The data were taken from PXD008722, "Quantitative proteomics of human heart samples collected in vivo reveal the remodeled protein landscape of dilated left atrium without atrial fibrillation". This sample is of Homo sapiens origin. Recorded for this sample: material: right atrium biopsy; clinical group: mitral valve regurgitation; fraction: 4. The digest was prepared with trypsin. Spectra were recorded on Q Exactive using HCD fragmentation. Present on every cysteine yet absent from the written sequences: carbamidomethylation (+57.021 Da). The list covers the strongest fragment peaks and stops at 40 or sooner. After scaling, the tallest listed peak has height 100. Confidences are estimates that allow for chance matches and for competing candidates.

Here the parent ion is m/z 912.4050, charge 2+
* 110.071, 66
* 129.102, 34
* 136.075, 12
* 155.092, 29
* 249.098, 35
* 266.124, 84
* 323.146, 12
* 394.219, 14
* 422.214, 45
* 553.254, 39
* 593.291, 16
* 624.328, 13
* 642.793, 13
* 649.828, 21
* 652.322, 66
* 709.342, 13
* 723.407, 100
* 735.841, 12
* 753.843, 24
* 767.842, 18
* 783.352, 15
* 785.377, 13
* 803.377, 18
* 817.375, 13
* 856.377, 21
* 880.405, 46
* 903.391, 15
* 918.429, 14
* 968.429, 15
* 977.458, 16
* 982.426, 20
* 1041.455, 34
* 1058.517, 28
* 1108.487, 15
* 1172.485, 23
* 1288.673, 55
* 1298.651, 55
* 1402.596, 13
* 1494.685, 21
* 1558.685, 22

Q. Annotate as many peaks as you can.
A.
783.352,y7
968.429,y9 +GQ
1172.485,y11 +GM[+15.9949]
1402.596,y13 +MV
1558.685,y15 +GV
266.124,b2 +HQ
323.146,b3 +G
422.214,b4 +V
553.254,b5 +M
652.322,b6 +V
709.342,b7 +G
856.377,b8 +M[+15.9949]
1041.455,b10 +GQ
642.793,b12^2 +KD
767.842,b14^2 +SY
817.375,b15^2 +V
1108.487,y11-64
1494.685,y15-64
249.098,b2-17
977.458,b10-64
394.219,a4
624.328,a6
880.405,parent-64^2
903.391,parent-18^2
110.071,H immonium
136.075,Y immonium

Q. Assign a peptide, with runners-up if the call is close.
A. HQGVMVGM[+15.9949]GQKDSYVGD - confident, 99%

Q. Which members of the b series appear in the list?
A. b2, b3, b4, b5, b6, b7, b8, b10, b12, b14 and b15.